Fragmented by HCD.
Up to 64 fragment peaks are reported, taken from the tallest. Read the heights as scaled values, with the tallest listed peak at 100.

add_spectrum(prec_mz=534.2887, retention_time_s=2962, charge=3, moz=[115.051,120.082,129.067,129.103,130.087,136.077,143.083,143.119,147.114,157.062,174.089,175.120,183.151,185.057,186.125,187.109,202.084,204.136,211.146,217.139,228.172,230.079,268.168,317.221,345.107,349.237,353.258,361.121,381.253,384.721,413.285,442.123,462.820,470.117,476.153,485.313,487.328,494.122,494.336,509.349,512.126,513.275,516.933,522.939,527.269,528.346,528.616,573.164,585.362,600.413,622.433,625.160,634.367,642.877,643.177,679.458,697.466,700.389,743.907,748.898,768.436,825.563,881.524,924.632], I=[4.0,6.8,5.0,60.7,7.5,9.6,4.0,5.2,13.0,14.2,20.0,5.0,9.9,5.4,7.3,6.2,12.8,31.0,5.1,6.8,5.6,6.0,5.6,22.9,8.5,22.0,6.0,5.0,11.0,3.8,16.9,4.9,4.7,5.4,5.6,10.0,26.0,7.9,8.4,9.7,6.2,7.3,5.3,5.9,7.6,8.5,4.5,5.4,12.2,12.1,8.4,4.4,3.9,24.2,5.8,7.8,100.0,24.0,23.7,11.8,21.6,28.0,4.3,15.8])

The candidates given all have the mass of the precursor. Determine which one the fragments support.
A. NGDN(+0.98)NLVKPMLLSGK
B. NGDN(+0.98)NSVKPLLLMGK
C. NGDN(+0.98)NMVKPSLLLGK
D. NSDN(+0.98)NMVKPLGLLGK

NSDN(+0.98)NMVKPLGLLGK, listed as D.

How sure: high
Could also be: NSDNN(+0.98)MVKPLGLLGK [very low]
Identified fragments for the first candidate:
147.114,y1
204.136,y2
317.221,y3
487.328,y5
600.413,y6
697.466,y7
349.237,y7++
825.563,y8
413.285,y8++
924.632,y9
462.820,y9++
585.362,y11++
642.877,y12++
700.389,y13++
743.907,y14++
202.084,b2
129.103,y1-H2O
130.087,y1-NH3
186.125,y2-H2O
187.109,y2-NH3
634.367,y12-NH3++
185.057,b2-NH3
174.089,a2
528.616,p-NH3+++
183.151,internal PL-CO
211.146,internal PL
228.172,internal VK
230.079,internal N(+0.98)N
268.168,internal PLG
345.107,internal DN(+0.98)N
361.121,internal N(+0.98)NM
381.253,internal PLGL
494.336,internal PLGLL